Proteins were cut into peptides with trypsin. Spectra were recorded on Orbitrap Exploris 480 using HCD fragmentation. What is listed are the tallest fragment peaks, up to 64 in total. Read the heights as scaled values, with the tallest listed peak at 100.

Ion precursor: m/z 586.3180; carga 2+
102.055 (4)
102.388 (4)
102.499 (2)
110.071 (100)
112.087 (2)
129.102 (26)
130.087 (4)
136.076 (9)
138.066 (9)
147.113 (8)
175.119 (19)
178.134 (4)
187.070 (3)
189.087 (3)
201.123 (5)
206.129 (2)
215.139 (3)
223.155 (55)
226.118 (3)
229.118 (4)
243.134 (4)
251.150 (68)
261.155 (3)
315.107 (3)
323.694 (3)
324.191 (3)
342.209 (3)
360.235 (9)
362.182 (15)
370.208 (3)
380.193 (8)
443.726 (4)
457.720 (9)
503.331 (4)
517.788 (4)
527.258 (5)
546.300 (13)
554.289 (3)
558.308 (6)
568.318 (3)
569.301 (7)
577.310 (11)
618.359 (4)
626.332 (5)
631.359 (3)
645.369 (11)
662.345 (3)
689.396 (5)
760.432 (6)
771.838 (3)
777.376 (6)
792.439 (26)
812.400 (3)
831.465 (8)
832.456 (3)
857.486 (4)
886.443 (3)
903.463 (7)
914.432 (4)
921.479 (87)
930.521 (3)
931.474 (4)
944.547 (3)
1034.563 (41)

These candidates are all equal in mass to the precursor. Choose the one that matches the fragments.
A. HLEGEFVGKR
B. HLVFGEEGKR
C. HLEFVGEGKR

Chosen: C (HLEFVGEGKR).

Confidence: probable
Interpreted peaks: 110.071 -> imm. H | 921.479 -> y8 | 251.150 -> b2 | 223.155 -> a2 | 1034.563 -> y9 | 792.439 -> y7 | 175.119 -> y1 | 362.182 -> b3-H2O | 546.300 -> y5 | 645.369 -> y6 | 577.310 -> p-H2O 2+ | 360.235 -> y3 | 380.193 -> b3 | 903.463 -> y8-H2O | 527.258 -> b4 | 626.332 -> b5 | 517.788 -> y9 2+ | 102.055 -> imm. E | 243.134 -> internal-LE | 215.139 -> internal-LE-CO | 187.070 -> internal-GE | 812.400 -> b7 | 112.087 -> imm. R-NH3